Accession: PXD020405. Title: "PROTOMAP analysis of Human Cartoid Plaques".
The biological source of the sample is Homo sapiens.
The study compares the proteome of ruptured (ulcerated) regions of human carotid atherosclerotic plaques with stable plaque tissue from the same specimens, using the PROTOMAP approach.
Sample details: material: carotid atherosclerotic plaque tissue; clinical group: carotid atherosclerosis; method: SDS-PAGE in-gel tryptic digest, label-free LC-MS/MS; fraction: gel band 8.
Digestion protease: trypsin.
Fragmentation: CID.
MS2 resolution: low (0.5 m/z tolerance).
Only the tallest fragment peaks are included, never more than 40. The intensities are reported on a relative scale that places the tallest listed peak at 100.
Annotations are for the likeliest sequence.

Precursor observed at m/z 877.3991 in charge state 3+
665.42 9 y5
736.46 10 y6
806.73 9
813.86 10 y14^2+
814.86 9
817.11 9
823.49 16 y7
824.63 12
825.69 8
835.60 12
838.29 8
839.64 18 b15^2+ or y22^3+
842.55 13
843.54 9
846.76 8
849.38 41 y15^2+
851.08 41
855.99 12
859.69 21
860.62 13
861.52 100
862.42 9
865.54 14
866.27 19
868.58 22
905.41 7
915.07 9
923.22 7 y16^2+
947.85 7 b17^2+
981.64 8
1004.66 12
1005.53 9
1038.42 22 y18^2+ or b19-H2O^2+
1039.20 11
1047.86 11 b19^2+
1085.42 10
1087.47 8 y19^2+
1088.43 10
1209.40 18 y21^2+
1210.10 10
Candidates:
1. LVNEVTEFAKTC(+57.02)VADESAENC(+57.02)DK with an M+1 precursor, 0.70
2. LVN(+0.98)EVTEFAKTC(+57.02)VADESAENC(+57.02)DK, 0.15
3. anything else, 0.15
A deamidated peptide is hard to tell from a heavier isotope of the unmodified one.
Source protein: Albumin (ALB, P02768)
Protein's organism: Homo sapiens
Neutral mass: 2629.175 Da (M+1 peak)